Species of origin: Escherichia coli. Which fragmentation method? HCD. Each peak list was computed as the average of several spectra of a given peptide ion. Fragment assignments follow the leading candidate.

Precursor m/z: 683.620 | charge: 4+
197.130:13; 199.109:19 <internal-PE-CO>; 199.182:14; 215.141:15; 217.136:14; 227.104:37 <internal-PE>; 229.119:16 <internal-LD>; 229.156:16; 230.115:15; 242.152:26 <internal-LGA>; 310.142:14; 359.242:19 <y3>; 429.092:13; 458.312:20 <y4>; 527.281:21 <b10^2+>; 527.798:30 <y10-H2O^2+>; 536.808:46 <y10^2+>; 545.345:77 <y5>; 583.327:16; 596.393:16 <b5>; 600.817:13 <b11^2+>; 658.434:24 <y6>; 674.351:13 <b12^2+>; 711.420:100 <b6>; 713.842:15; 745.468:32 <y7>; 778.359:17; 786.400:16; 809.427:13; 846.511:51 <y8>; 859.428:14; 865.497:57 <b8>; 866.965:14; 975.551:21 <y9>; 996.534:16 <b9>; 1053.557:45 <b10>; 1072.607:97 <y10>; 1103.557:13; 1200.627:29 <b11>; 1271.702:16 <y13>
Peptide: NRLVLDPGMGFFLGAAPETSLSVLAR
Confidence in the match: 0.99
Mods: none
Elemental formula: C123H199N33O35S
Calculated mass: 2730.4527 Da
Cleavages seen: 16 of 25
Order not fixed by the main ion series: N1-L5, P7-G8, G14-A16, L24-R26